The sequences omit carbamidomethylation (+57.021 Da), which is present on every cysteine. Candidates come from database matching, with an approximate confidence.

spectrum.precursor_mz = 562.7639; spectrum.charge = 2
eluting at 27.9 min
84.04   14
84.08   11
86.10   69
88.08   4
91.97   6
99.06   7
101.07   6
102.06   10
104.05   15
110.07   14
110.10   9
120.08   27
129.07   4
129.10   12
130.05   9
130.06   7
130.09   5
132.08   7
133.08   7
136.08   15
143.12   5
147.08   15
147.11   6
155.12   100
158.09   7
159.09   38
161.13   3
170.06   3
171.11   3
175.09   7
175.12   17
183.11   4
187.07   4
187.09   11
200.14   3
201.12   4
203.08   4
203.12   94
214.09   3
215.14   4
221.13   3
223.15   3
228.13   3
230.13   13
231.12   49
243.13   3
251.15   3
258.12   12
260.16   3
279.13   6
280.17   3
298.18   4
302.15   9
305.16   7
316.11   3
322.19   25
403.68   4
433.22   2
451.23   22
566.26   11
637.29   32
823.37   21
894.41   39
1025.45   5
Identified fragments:
* 175.12 = y_1
* 322.19 = y_2
* 451.23 = y_3
* 566.26 = y_4
* 637.29 = y_5
* 823.37 = y_6
* 894.41 = y_7
* 1025.45 = y_8
* 231.12 = b_2
* 302.15 = b_3
* 158.09 = y_1-NH3
* 305.16 = y_2-NH3
* 433.22 = y_3-H2O
* 403.68 = y_6-NH3²⁺
* 203.12 = a_2
* 175.09 = MA-CO internal
* 187.07 = AD internal
* 203.08 = MA internal
* 230.13 = AW-CO internal
* 258.12 = AW internal
* 316.11 = ADQ[+0.9840] internal
* 104.05 = imm. M
* 120.08 = imm. F
* 159.09 = imm. W
Peptide: VMAWADQ[+0.9840]FR
Match confidence: 0.99
Lower-ranked matches: none close
Modifications: deamidation on Q7
Calculated monoisotopic mass: 1123.5121 Da
Precursor mass error: +1.0 ppm
Explained intensity: 53%
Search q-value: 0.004
Observed mass: 1123.513 Da
Residues whose order the peaks leave open: none

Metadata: Cleavage enzyme: trypsin. Fragment spectra were generated by HCD and measured on Q Exactive.